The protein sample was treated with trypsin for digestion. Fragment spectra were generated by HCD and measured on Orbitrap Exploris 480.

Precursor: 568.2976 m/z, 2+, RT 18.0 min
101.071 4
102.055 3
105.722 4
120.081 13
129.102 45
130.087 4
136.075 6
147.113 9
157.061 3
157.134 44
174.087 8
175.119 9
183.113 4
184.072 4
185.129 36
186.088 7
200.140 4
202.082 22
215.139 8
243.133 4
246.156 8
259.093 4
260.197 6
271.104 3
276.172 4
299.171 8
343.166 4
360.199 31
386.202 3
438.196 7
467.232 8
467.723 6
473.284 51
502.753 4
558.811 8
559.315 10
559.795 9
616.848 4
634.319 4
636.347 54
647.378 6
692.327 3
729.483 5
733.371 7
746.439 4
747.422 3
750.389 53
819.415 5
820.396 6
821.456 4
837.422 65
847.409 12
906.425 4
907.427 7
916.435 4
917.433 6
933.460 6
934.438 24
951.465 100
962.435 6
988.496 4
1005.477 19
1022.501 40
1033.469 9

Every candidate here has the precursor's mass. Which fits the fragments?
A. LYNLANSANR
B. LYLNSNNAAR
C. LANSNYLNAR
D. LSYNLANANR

The answer is LANSNYLNAR, option C. A count of matched b and y ions gives 3 for A, 4 for B, 12 for C and 3 for D.

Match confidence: high, 99%
Peak identities: y1 at 175.119 | y2 at 246.156 | y3 at 360.199 | y4 at 473.284 | y5 at 636.347 | y6 at 750.389 | y7 at 837.422 | y8 at 951.465 | y9 at 1022.501 | b2 at 185.129 | b3 at 299.171 | b4 at 386.202 | y7-H2O at 819.415 | y7-NH3 at 820.396 | y8-H2O at 933.460 | y8-NH3 at 934.438 | y8-H2O(2+) at 467.232 | y8-NH3(2+) at 467.723 | y9-NH3 at 1005.477 | y9-H2O(2+) at 502.753 | a2 at 157.134 | internal NS-CO at 174.087 | internal NS-H2O at 184.072 | internal AN at 186.088 | internal NS at 202.082 | imm. Y at 136.075